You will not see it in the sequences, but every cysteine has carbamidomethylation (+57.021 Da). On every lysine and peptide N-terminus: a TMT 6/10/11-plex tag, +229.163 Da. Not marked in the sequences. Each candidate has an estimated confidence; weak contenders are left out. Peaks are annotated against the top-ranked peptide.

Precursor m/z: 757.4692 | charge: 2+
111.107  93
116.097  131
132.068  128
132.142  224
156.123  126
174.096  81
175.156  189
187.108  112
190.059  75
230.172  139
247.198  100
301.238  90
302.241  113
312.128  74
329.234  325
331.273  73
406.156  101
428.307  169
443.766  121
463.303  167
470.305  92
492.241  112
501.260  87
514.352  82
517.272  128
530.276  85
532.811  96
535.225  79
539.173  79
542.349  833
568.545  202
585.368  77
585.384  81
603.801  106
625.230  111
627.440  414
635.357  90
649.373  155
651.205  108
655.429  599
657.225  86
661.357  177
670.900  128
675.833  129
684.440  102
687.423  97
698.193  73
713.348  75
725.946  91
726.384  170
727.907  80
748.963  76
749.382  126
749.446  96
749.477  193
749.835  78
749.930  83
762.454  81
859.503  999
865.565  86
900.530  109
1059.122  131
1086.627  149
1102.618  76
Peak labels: 301.238 a(1) | 329.234 b(1) | 428.307 b(2) | 514.352 a(3) | 542.349 b(3) | 649.373 y(4) | 655.429 b(4) | 748.963 precursor-NH3++ | 762.454 y(5) | 859.503 y(6) | 865.565 b(6) | 1086.627 y(8)
Putative peptide: VVNIPLGSEK
Assignment confidence: 98%
PTMs: only the fixed ones
Elemental formula: C63[13C]8H122N14[15N]2O19
Intensity explained: 37%
Bonds covered: 6 of 9
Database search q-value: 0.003
Observed mass: 1512.924 Da

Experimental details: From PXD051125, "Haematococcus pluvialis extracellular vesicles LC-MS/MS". Sample conditions: organism: Haematococcus pluvialis; material: extracellular vesicles from culture medium; treatment: high light (350 µmol/m2/s) and sodium acetate (45 mM) stress; extract: exosome protein extraction kit, tryptic peptides; method: TMT labelling, HPLC fractionation, LC-MS/MS. The protease here was trypsin.